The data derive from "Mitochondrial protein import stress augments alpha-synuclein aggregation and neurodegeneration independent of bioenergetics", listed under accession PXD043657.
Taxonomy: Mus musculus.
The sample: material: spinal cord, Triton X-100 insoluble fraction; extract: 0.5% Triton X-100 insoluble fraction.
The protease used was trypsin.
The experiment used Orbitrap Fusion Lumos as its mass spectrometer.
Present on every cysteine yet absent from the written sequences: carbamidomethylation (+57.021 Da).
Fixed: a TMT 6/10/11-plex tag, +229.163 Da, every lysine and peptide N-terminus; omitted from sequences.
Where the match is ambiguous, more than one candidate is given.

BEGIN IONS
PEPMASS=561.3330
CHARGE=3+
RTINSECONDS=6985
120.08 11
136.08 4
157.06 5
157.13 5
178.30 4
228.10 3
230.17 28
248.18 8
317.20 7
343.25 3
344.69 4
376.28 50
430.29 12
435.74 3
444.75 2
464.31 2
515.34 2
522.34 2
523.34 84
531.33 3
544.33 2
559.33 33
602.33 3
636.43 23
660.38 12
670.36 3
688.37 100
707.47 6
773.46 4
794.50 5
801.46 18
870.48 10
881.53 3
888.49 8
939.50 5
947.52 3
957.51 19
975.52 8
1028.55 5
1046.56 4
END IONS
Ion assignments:
ion	m/z
y1	376.28
y2	523.34
y3	636.43
y4	707.47
y5	794.50
y6	881.53
b1	317.20
b2	430.29
b3	559.33
b4	688.37
b5	801.46
b6	888.49
b7	975.52
b8	1046.56
b4-H2O	670.36
b6-H2O	870.48
b7-H2O	957.51
b8-H2O	1028.55
a3	531.33
a4	660.38
a5	773.46
a7	947.52
imm(F)	120.08
whole tag	230.17
Candidates:
#1 SLEELSSAIFK [firm, 99%]
Modifications: only the fixed ones
Elemental formula: C71[13C]8H130N14[15N]2O23
Calculated mass: 1680.9704 Da
Explained intensity: 89%
Bonds covered: 10 of 10
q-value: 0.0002
Source protein: Unconventional myosin-XVIIIa (Myo18a, Q9JMH9)
Protein positions: 705-715
Species: Mus musculus
Precursor neutral mass: 1680.977 Da